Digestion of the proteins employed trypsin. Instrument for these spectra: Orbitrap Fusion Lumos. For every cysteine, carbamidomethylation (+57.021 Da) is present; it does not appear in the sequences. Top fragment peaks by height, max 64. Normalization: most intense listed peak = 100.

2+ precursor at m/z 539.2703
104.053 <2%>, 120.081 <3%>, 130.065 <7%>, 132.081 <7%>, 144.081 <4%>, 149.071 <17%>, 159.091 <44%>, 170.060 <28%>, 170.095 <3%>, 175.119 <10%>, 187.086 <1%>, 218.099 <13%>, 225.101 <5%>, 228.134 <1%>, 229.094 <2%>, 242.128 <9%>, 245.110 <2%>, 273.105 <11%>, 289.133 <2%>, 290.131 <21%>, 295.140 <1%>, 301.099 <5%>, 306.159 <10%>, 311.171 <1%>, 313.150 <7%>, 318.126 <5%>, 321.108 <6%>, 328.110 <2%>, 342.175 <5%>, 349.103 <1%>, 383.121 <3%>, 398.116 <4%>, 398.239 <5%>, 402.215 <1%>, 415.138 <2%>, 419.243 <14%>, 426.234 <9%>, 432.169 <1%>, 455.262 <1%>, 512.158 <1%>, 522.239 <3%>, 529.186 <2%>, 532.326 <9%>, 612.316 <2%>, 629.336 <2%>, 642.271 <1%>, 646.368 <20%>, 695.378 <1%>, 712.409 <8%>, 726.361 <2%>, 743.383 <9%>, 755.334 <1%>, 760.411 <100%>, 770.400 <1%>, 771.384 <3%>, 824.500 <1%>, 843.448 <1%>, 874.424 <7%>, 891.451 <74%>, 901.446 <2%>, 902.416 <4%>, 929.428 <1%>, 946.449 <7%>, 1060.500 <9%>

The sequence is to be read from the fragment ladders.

The 2+ precursor ion, m/z 539.2703, has neutral mass 1076.526 Da.

For the y series, read from the C-terminus and start from water plus a proton (19.018):
y1 175.119: +156.101 = R
y2 306.159: +131.040 = M
y3 419.243: +113.084 = L/I
y4 532.326: +113.083 = L/I
y5 646.368: +114.042 = N
y6 760.411: +114.043 = N
y7 891.451: +131.040 = M
End of the y ladder to MH+: 186.08 = W

b ions in order from the N-terminus, measured from a proton (1.007):
b2 318.126: +317.119 = a gap, perhaps M + W
b3 432.169: +114.043 = N

It matches WMNNLLMR, which is 1076.526 Da by calculation. Telling L from I takes more than these masses.

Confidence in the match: 99%
Assignments: 760.41 y6; 891.45 y7; 159.09 imm W; 290.13 a2; 646.37 y5; 419.24 y3; 306.16 y2; 175.12 y1; 532.33 y4; 743.38 y6-NH3; 874.42 y7-NH3; 318.13 b2; 342.18 internal NNL; 229.09 internal NN; 289.13 y2-NH3; 415.14 b3-NH3; 104.05 imm M; 529.19 b4-NH3; 432.17 b3; 455.26 internal NNLL; 402.22 y3-NH3; 228.13 internal NL; 642.27 b5-NH3